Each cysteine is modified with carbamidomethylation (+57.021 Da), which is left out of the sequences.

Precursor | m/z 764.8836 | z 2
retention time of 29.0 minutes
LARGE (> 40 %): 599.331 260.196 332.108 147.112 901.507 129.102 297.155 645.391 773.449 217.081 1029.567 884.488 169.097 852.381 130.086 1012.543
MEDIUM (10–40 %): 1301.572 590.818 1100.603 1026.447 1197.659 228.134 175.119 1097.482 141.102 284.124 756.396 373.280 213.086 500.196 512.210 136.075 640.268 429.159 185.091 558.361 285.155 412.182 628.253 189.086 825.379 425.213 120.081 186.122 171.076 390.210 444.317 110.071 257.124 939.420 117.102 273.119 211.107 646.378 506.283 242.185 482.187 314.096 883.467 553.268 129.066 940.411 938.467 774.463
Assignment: TDDPAQQQSNAILK
Match probability: 99%
Mods: none; Calculated monoisotopic mass: 1527.7529 Da; Share of listed intensity explained: 72%; Bond coverage: 12 of 13; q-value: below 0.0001; Protein: Membrane insertase YidC/Oxa/ALB C-terminal domain-containing protein (PHATRDRAFT_43657, B7FT10); Protein positions: 286-299; Organism: Phaeodactylum tricornutum; Observed mass: 1527.753 Da; Residues the ladder does not order: T1-D2
Peak identities:
147.112	y1
260.196	y2
373.280	y3
444.317	y4
558.361	y5
645.391	y6
773.449	y7
901.507	y8
1029.567	y9
1100.603	y10
1197.659	y11
599.331	y11++
217.081	b2
332.108	b3
429.159	b4
500.196	b5
628.253	b6
129.102	y1-H2O
130.086	y1-NH3
242.185	y2-H2O
884.488	y8-NH3
1012.543	y9-NH3
506.283	y9-H2O++
590.818	y11-NH3++
314.096	b3-H2O
482.187	b5-H2O
189.086	a2
141.102	int. PA-CO
169.097	int. PA
185.091	int. DP-CO
213.086	int. DP
257.124	int. QQ
273.119	int. SNA
284.124	int. DPA
297.155	int. PAQ
412.182	int. DPAQ
425.213	int. PAQQ
553.268	int. PAQQQ

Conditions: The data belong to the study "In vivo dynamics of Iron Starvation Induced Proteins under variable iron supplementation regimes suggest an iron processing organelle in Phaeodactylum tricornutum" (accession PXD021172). The sample was prepared from Phaeodactylum tricornutum. Recorded for this sample: material: cells. The sample was digested using trypsin. Acquired on Q Exactive Plus.